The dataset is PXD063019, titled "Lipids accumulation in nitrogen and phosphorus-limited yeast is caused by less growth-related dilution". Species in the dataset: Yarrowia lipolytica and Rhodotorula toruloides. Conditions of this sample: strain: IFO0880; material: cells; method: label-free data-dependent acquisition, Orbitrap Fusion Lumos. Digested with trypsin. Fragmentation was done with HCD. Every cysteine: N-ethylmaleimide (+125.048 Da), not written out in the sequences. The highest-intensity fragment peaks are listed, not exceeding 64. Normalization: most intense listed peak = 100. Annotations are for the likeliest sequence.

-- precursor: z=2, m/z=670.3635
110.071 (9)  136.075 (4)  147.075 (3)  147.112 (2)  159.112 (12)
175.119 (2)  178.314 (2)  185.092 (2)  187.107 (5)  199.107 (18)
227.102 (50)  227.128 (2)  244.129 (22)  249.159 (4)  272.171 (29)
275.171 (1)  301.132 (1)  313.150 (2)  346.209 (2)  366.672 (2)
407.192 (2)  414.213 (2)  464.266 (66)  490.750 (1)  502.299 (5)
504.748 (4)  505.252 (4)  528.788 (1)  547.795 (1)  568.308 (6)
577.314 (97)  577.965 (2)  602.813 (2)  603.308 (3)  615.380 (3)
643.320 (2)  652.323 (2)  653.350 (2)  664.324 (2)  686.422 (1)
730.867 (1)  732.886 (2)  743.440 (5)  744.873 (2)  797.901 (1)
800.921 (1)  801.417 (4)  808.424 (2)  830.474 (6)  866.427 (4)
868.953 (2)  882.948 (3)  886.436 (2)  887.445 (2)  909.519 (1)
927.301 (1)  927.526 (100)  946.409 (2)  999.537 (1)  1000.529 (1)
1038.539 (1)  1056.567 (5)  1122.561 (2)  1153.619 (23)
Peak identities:
147.11 y_1
159.11 a_2
185.09 PS internal
187.11 b_2
199.11 PE-CO internal
227.10 PE internal
275.17 y_3
313.15 PSGA internal
346.21 y_4
464.27 y_11++
502.30 y_6
528.79 y_12++
568.31 y_13-H2O++
577.31 y_13++
615.38 y_7
686.42 y_8
743.44 y_9
830.47 y_10
909.52 y_11-H2O
927.53 y_11
1056.57 y_12
1153.62 y_13
Proposed peptides:
1. SVPEPSGALGVAGAK	very high, 99%
PTMs: none; Formula: C58H98N16O20; Cleavages seen: 11 of 14; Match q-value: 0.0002; Neutral mass: 1338.712 Da; Order taken from the database: S1-V2, G10-V11, G13-A14